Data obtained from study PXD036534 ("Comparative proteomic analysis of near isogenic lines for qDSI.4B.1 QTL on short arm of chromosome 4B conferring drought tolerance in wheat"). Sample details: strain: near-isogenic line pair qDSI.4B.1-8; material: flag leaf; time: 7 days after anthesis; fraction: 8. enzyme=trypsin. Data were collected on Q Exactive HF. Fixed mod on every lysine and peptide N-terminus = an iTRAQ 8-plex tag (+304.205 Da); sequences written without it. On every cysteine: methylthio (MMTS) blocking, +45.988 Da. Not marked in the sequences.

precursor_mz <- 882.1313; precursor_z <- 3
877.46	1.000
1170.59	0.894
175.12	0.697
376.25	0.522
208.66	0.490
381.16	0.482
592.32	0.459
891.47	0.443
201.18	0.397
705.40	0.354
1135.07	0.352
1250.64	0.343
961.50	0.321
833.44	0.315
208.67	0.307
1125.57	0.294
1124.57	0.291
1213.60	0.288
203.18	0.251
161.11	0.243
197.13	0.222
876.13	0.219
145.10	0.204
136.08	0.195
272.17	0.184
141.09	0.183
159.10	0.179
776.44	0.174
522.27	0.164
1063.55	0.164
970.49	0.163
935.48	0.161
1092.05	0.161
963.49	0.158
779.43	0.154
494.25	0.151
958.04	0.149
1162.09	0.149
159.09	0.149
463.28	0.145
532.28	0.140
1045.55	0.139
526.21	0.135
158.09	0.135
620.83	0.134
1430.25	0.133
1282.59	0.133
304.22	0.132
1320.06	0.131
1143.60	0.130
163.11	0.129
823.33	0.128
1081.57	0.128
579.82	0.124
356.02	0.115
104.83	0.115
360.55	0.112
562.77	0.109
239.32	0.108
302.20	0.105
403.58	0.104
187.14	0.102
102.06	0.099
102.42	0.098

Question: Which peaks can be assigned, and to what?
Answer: y1 = 175.12, y6 = 779.43, y10 2+ = 620.83, y15 2+ = 877.46, y17 2+ = 970.49, y20 2+ = 1135.07, b1 = 376.25, b2 = 463.28, b3 = 592.32, b4 = 705.40, b5 = 776.44, b6 = 891.47, b8 = 1063.55, y1-NH3 = 158.09, y7-NH3 = 833.44, y8-NH3 = 961.50, y9-NH3 = 1124.57, b8-H2O = 1045.55, prec-H2O 3+ = 876.13, E immonium = 102.06, Y immonium = 136.08, y9-NH3 isotope = 1125.57

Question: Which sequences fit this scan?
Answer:
* ASEIADATLNNVYQAMGFLRR, probability 0.99

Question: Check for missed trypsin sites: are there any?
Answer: Missed cleavages: 1; C-terminal to R20.

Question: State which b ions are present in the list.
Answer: b1, b2, b3, b4, b5, b6 and b8.